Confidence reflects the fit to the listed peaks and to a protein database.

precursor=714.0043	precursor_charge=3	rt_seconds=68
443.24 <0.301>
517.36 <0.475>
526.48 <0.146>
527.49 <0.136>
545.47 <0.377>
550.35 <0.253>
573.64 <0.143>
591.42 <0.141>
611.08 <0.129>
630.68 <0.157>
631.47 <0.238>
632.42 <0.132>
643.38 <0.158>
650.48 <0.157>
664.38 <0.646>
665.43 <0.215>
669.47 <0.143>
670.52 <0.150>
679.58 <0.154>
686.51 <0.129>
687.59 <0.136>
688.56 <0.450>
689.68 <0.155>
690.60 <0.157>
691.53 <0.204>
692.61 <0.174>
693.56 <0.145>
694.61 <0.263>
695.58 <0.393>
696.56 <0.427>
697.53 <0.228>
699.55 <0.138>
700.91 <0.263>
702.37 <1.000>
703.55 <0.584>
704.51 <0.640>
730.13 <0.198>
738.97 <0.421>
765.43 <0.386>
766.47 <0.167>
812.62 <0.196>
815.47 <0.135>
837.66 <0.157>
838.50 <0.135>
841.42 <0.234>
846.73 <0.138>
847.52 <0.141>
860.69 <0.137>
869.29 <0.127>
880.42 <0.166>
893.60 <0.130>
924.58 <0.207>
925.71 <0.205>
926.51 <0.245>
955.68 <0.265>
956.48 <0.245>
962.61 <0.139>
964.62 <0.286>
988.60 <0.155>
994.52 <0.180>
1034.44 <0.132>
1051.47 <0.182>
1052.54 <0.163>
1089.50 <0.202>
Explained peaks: y4 at 517.36, y5 at 664.38, y6 at 765.43, y7 at 880.42, y8 at 994.52, y9 at 1051.47, y9^2 at 526.48, y11^2 at 650.48, y16^2 at 964.62, b7 at 841.42, b8 at 988.60, b9 at 1089.50, b9^2 at 545.47, b12^2 at 688.56, b13^2 at 738.97, b14^2 at 812.62, y5 13C at 665.43, y6 13C at 766.47
Proposed sequence: VLERPMDFTGNDTFNLDR
Confidence in the match: very strong, 99%
Modified residues: none
Chemical formula: C92H142N26O31S
Precursor error: -6.7 ppm
Backbone bonds with an ion: 9 of 17
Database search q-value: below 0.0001
Order not fixed by the main ion series: V1-L2, E3-D7, N15-R18

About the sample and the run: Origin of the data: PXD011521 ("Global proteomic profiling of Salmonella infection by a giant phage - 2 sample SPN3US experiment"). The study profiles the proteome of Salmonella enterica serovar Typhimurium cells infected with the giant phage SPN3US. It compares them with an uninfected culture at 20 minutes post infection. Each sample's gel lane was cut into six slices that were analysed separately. Enzyme: trypsin. Instrument: LTQ Orbitrap Velos. Fragment tolerance: 0.5 m/z.